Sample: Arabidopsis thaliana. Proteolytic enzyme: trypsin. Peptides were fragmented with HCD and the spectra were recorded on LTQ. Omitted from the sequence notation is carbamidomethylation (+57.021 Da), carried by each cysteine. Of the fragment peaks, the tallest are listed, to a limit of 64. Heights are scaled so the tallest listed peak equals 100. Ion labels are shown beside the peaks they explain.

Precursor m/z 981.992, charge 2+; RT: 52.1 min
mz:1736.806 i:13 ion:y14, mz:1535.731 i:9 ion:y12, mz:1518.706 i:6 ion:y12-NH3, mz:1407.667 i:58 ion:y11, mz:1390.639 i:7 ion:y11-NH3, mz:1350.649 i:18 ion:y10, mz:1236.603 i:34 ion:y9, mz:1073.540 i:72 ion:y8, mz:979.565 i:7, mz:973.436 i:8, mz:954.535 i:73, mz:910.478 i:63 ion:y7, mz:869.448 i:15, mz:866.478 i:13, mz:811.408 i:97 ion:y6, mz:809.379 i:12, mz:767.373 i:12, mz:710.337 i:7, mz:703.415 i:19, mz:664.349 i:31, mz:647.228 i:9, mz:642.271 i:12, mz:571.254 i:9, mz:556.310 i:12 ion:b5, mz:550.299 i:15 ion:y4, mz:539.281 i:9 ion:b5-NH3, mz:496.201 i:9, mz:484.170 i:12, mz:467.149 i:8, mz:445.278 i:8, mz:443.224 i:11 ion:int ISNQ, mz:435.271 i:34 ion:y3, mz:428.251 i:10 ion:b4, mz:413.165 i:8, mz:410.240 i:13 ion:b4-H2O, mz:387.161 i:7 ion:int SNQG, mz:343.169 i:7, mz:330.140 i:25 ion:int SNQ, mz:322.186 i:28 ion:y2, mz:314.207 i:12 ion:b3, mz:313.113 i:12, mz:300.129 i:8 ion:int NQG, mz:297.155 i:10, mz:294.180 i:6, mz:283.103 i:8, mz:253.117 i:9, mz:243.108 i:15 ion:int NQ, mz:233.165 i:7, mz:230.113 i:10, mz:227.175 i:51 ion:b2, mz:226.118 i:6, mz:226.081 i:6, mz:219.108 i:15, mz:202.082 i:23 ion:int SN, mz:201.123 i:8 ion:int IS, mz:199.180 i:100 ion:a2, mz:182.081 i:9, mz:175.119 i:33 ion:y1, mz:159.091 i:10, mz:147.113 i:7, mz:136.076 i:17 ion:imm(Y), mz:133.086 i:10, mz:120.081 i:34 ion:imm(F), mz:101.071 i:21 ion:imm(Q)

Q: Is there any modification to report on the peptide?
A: No modification to report.

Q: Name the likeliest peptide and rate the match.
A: LISNQGNYYVFNDIFR 99%

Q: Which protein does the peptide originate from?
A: Nuclear transport factor 2A (NTF2A, Q9FZK4), residues 103 to 118.